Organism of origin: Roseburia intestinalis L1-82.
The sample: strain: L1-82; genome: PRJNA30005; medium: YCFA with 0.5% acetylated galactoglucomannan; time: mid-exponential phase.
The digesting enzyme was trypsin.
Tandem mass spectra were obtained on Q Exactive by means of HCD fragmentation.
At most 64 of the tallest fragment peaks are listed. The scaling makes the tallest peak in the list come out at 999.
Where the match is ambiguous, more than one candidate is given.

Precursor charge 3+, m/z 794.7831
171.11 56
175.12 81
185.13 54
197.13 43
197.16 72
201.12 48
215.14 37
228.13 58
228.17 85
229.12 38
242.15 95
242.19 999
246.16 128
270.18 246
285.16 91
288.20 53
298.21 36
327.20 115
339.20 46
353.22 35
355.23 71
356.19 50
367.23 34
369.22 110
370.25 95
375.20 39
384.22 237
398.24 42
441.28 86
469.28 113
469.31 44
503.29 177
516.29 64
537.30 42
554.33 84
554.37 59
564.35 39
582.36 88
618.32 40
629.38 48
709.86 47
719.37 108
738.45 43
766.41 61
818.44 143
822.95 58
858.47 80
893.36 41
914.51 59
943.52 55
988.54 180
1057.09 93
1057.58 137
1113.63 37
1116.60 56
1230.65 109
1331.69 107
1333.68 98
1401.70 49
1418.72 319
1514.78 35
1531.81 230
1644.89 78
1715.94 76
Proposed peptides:
1. (+57.02)-VLGGLGIAILSTNQGIVTDKEAR - 0.80
Neutral mass: 2381.327 Da
Fragment matches: 171.11 is internal LG; 175.12 is y1; 185.13 is internal IA; 201.12 is internal LS; 228.13 is internal LGG; 242.15 is internal GIA; 242.19 is a2; 246.16 is y2; 270.18 is b2; 285.16 is internal GGLG; 298.21 is internal IAI; 327.20 is b3; 355.23 is internal LGIA; 375.20 is y3; 384.22 is b4; 398.24 is internal QGIV; 503.29 is y4; 554.33 is b6; 618.32 is y5; 709.86 is y13++; 719.37 is y6; 738.45 is b8; 766.41 is y14++; 818.44 is y7; 822.95 is y15++; 858.47 is y16++; 943.52 is y18++; 988.54 is y9; 1057.09 is y21++; 1057.58 is y21++ isotope; 1113.63 is y22++; 1116.60 is y10; 1230.65 is y11; 1331.69 is y12; 1401.70 is y13-NH3; 1418.72 is y13; 1514.78 is y14-NH3; 1531.81 is y14; 1644.89 is y15; 1715.94 is y16